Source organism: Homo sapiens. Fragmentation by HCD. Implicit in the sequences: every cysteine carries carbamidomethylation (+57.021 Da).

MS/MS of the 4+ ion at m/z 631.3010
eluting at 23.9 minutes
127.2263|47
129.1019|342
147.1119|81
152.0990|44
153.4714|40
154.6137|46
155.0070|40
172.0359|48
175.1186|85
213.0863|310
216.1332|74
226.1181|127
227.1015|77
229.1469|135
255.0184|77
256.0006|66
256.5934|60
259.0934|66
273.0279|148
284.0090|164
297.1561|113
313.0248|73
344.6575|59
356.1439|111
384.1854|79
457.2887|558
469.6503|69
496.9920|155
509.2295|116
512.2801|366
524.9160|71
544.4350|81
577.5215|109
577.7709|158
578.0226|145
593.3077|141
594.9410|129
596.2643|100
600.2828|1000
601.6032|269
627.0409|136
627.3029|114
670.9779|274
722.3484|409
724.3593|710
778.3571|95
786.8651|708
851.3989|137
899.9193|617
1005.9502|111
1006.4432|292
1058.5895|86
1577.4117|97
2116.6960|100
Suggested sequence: KSPQAPDPEEEENRDSQQPGKR - very likely, 90%
PTMs: none
Molecular formula: C102H164N34O41
Precursor mass error: -1.8 ppm
Intensity explained: 71%
Backbone bonds with an ion: 9 of 21
From protein: Fanconi anemia group E protein (FANCE, Q9HB96)
Species: Homo sapiens
Order not fixed by the main ion series: K1-S2, P3-A5, P6-D7, N13-Q18, P19-K21
Peak identities: y1 175.1186, y4 457.2887, y4^2+ 229.1469, y10^2+ 593.3077, y12^2+ 722.3484, y13^2+ 786.8651, y13^3+ 524.9160, y14^2+ 851.3989, y15^2+ 899.9193, y15^3+ 600.2828, y17^2+ 1005.9502, y17^3+ 670.9779, y20^4+ 577.5215, b2 216.1332, b5 512.2801, b7 724.3593, y13-17^2+ 778.3571, b11-17^2+ 596.2643, prec-17^4+ 627.0409, internal PD 213.0863, internal PQ 226.1181, internal PE 227.1015, internal EE 259.0934, internal PQA 297.1561, internal PEE 356.1439, internal SPQA 384.1854, y20^4+ isotope 577.7709, y20^4+ 2nd isotope 578.0226